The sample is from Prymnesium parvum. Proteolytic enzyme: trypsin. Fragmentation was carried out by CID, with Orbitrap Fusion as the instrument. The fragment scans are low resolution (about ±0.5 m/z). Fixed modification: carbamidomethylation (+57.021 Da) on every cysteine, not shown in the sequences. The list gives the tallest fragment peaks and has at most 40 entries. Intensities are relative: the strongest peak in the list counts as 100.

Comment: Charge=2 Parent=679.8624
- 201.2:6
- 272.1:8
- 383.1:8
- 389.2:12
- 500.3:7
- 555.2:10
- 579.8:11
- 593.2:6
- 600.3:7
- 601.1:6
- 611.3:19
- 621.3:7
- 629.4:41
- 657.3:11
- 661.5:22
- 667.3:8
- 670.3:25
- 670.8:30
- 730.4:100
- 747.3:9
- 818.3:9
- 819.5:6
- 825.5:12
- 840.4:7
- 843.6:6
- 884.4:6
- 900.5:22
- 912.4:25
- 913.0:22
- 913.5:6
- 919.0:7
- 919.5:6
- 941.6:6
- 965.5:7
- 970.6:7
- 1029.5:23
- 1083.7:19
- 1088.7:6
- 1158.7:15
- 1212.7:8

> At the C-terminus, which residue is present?
It is lysine (K).

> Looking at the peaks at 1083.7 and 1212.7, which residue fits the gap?
Gap of 129.0 observed, consistent with residue mass 129.0 for glutamate (E).

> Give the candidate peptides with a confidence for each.
SLEEGLPMLIEK, 99%

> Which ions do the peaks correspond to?
* 201.2 = b2
* 389.2 = y3
* 579.8 = y10^2
* 611.3 = b6-H2O
* 629.4 = b6
* 670.8 = precursor-H2O^2
* 730.4 = y6
* 825.5 = y7-H2O
* 840.4 = b8-NH3
* 843.6 = y7
* 900.5 = y8
* 970.6 = b9
* 1029.5 = y9
* 1083.7 = b10
* 1158.7 = y10
* 1212.7 = b11